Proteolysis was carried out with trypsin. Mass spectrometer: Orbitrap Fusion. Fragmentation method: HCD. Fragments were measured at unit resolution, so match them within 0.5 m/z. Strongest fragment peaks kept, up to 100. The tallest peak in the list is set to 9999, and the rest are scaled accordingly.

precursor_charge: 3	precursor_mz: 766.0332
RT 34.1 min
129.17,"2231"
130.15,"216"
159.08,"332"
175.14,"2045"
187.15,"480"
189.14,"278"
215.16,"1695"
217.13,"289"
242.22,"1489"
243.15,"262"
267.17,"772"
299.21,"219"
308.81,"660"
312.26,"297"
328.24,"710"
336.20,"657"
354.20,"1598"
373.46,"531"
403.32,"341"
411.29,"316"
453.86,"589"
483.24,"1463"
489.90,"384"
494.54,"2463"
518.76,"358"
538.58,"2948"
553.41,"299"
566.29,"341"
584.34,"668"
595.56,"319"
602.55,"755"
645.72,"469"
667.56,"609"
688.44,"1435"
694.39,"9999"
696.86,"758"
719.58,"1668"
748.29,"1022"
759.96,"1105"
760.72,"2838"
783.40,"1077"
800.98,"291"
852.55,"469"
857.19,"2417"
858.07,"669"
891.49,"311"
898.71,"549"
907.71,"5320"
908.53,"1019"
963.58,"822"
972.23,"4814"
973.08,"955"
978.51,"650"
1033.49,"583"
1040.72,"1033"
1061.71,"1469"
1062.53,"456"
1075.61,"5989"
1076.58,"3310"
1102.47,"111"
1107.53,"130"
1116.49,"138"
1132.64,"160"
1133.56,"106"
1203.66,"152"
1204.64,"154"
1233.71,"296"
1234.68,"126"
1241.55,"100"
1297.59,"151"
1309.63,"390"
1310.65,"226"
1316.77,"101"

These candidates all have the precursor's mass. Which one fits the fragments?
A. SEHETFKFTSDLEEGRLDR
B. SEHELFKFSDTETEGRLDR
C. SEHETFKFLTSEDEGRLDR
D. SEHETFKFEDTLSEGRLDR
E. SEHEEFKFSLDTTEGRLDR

Which one? A, SEHETFKFTSDLEEGRLDR. b and y ions matched: 22 for A, 15 for B, 19 for C, 17 for D and 14 for E.

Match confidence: almost certain
Peaks accounted for: 694.39 = y17+++, 907.71 = y15++, 972.23 = y16++, 494.54 = y8++, 857.19 = y14++, 175.14 = y1, 719.58 = y12++, 354.20 = b3, 242.22 = b4++, 1061.71 = b18++, 483.24 = b4, 783.40 = y13++, 1040.72 = y17++, 584.34 = b5, 308.81 = y5++, 336.20 = b3-H2O, 978.51 = a8, 373.46 = y6++, 1309.63 = b11, 403.32 = y3, 566.29 = b5-H2O, 595.56 = y10++, 217.13 = b2, 189.14 = a2, 1310.65 = b11 iso1, 1107.53 = b9